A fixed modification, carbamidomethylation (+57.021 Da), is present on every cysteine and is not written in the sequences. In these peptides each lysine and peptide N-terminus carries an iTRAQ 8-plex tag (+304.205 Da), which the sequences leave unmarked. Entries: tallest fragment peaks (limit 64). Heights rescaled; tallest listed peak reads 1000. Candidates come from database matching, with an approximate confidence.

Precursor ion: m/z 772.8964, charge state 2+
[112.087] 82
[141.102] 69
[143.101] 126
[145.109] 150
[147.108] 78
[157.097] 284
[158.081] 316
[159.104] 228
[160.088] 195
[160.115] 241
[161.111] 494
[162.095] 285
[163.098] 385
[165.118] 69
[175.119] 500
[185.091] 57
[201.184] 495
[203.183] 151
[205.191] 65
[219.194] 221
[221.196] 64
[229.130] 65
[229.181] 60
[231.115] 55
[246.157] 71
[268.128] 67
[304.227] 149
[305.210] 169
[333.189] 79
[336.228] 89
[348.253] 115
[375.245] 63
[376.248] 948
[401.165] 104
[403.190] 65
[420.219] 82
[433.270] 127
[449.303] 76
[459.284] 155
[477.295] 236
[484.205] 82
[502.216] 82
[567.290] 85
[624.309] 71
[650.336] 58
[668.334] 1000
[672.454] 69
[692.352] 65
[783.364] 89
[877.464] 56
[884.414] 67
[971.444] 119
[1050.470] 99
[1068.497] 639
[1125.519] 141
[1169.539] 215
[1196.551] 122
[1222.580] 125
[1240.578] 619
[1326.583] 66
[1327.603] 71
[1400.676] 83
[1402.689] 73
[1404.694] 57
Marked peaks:
imm(R-NH3) 112.087
int. PS-CO 157.097
y1 175.119
int. PS 185.091
y2-NH3 229.130
y2 246.157
y3 333.189
a1 348.253
b1 376.248
int. PSTD 401.165
y4-NH3 403.190
y4 420.219
a2 449.303
b2-H2O 459.284
b2 477.295
int. PSTDT 502.216
y5 567.290
y6-H2O 650.336
y6 668.334
y7 783.364
b6 877.464
y8 884.414
y9 971.444
y10-H2O 1050.470
y10 1068.497
y11 1169.539
Best hit: ATPSTDTFSSAR
Certainty: 99%
PTMs: only the fixed ones | Chemical formula: C58[13C]7H105N18[15N]O24 | Precursor mass error: -0.2 ppm | Share of listed intensity explained: 47% | Cleavages seen: 11 of 11 | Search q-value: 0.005 | Protein's organism: Phaeodactylum tricornutum | Observed mass: 1543.778 Da | Order not fixed by the main ion series: none

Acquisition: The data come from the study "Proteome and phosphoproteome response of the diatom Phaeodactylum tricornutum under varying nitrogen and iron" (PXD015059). The sample originates from Phaeodactylum tricornutum. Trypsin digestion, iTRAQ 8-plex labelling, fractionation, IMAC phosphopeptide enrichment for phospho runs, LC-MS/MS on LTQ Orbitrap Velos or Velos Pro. Experimental condition: material: cells. Proteolysis was carried out with trypsin. Acquired on LTQ Orbitrap Velos.